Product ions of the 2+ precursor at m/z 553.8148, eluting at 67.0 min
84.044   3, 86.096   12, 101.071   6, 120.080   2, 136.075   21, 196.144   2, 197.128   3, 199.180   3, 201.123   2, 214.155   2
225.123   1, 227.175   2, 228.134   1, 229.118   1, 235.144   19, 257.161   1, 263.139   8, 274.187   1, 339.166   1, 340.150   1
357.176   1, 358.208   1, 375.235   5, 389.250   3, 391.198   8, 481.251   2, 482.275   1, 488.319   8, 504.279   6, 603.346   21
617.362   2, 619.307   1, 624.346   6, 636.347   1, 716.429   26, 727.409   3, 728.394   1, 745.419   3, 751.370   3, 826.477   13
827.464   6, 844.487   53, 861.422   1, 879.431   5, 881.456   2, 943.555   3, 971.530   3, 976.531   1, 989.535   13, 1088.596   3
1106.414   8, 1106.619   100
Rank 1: YVQIDITRV (prob. 0.99)
Mods: none
Molecular formula: C50H83N13O15
Calculated mass: 1105.6132 Da
Intensity explained: 85%
Bond coverage: 8 of 8
Stretches of unproven order: none
Marked peaks:
  274.187 y(2)
  375.235 y(3)
  488.319 y(4)
  603.346 y(5)
  716.429 y(6)
  844.487 y(7)
  943.555 y(8)
  263.139 b(2)
  391.198 b(3)
  504.279 b(4)
  619.307 b(5)
  989.535 b(8)
  257.161 y(2)-17
  358.208 y(3)-17
  826.477 y(7)-18
  827.464 y(7)-17
  971.530 b(8)-18
  235.144 a(2)
  1106.619 precursor
  201.123 ID-28 internal
  228.134 VQ internal
  229.118 ID internal
  357.176 QID internal
  84.044 immonium Q-17
  86.096 immonium L/I
  101.071 immonium Q
  136.075 immonium Y

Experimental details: The sample was taken from Homo sapiens. The sample: run type: fraction series; strain: SK-N-MC expressing HLA-A*02:01; material: cells; health: Ewing sarcoma; treatment: untreated; extract: HLA class I peptides (bb7.2 immunoprecipitation); fraction: 2. The spectra come from peptides that were not subjected to protease digestion. The instrument was Orbitrap Fusion.